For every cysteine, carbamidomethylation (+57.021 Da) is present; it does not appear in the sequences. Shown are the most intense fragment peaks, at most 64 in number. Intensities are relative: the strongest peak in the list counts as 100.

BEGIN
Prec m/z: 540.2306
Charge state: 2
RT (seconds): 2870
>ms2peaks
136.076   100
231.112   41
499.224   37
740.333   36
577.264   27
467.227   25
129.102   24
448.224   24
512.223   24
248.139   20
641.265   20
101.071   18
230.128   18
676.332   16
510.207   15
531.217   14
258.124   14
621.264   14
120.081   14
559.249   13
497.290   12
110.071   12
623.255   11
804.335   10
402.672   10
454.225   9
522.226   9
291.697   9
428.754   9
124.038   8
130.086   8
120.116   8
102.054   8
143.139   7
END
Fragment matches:
a1	101.071
Imm-E	102.054
Imm-F	120.081
y1-H2O	129.102
y1-NH3	130.086
Imm-Y	136.076
a2	248.139
b2-H2O	258.124
y6^2	402.672
y4-CH4SO	448.224
y4	512.223
parent-H2O^2	531.217
y5-CH4SO	577.264
b5-H2O	621.264
y5-H2O	623.255
y5	641.265
y6-CH4SO	740.333
y6	804.335
Peptide: QFYEAM[Oxidation]M[Oxidation]K 90%
Formula: C47H70N10O15S2; Theoretical neutral mass: 1078.4464 Da; Backbone bonds with an ion: 3 of 7; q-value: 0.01

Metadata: Taxon: Saccharomyces cerevisiae. Recorded for this sample: material: mitochondria. For digestion, trypsin was used. Spectra from Orbitrap Exploris 480.